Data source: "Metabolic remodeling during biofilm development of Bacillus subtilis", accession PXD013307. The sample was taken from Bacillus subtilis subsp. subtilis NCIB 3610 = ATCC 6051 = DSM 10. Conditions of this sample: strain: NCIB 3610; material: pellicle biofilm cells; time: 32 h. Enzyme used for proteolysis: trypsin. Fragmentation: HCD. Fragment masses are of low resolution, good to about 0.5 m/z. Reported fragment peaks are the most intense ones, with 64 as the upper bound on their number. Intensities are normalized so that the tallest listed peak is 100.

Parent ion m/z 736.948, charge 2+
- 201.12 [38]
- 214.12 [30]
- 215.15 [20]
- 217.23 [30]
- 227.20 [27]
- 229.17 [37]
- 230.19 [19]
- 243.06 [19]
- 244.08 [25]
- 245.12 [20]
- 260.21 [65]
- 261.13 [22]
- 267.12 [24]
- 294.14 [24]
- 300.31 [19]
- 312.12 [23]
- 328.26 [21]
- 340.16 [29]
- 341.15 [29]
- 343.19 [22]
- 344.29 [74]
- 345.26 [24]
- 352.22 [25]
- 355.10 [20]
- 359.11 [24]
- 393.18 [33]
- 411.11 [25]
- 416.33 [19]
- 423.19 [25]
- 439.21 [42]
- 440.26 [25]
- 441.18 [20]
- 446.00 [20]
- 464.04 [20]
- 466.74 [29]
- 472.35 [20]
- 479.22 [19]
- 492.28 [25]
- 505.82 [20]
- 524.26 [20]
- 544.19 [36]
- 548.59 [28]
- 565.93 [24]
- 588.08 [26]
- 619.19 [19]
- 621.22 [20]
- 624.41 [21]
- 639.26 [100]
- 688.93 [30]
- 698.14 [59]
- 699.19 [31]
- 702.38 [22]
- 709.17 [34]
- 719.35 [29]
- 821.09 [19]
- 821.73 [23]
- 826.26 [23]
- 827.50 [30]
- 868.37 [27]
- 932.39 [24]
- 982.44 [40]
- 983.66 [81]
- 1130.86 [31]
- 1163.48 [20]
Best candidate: PVFFGVKPELVLK [confident, 98%]
Formula: C74H117N15O16
Calculated monoisotopic mass: 1471.8803 Da
Share of listed intensity explained: 22%
Backbone bonds with an ion: 7 of 12
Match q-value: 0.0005
Protein: Urease subunit alpha (ureC, P77837)
Position in protein: 439-451
Species: Bacillus subtilis
Measured neutral mass: 1471.881 Da
Cleavage: one end was not made by the enzyme
Identified fragments:
y2 260.21
b3 344.29
y3 359.11
y4 472.35
y11(2+) 639.26
y6 698.14
y6 iso1 699.19
y9 982.44